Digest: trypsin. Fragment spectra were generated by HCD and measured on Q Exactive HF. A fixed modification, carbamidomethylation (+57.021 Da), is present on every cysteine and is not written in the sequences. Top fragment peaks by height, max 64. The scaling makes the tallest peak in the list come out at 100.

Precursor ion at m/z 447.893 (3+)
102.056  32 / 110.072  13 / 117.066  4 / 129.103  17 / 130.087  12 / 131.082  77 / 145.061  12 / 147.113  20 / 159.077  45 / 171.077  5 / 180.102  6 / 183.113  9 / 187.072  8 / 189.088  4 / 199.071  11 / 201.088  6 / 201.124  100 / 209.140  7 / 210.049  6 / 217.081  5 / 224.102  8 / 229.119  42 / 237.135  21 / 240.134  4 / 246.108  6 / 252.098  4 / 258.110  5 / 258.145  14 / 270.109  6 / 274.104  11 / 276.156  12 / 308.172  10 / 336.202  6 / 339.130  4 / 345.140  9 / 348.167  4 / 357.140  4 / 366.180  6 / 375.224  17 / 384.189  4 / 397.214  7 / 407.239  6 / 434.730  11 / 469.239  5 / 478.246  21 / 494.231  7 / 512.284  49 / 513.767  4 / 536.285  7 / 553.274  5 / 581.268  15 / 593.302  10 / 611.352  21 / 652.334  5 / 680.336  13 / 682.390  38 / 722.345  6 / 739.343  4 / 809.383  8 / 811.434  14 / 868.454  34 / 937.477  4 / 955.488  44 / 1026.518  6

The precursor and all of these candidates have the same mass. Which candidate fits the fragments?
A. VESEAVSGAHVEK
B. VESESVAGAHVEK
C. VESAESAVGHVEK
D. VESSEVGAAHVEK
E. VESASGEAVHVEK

Best fit: E
b and y ions matched: 7 for A, 7 for B, 9 for C, 7 for D and 14 for E.

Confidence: confident, 99%
Assigned peaks:
ion	m/z
immonium E	102.056
immonium H	110.072
internal-SG-CO	117.066
y1-H2O	129.103
y1-NH3	130.087
internal-SA-CO	131.082
internal-SG	145.061
y1	147.113
internal-SA	159.077
internal-GE	187.072
internal-ES-CO	189.088
internal-ES-H2O	199.071
internal-EA	201.088
a2	201.124
internal-VH-CO	209.140
internal-ES	217.081
b2	229.119
internal-VH	237.135
internal-SAS	246.108
internal-GEA	258.110
y2-H2O	258.145
internal-SGE	274.104
y2	276.156
internal-AVH	308.172
internal-VHV	336.202
internal-ASGE	345.140
internal-HVE-H2O	348.167
internal-HVE	366.180
y3	375.224
y7-H2O++	397.214
internal-AVHV	407.239
y8++	434.730
y9-H2O++	469.239
y9++	478.246
y4	512.284
y10++	513.767
y5	611.352
y6	682.390
y7	811.434
y8	868.454
y9-H2O	937.477
y9	955.488
y10	1026.518